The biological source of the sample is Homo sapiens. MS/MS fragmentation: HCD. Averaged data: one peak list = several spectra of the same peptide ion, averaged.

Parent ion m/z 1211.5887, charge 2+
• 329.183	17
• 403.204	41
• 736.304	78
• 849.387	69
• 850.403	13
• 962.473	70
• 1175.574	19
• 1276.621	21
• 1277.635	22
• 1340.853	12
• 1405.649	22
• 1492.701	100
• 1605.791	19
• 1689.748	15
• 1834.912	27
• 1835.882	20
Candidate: LSQMQTQISETNVILSMDNNR
Confidence: firm, 99%
Mods: none; Calculated mass: 2421.1628 Da; Intensity explained: 88%
Peaks accounted for: y3 at 403.204, y6 at 736.304, y7 at 849.387, y8 at 962.473, y10 at 1175.574, y11 at 1276.621, y13 at 1492.701, y14 at 1605.791, y16 at 1834.912, b3 at 329.183, y7 M+1 at 850.403, y11 M+1 at 1277.635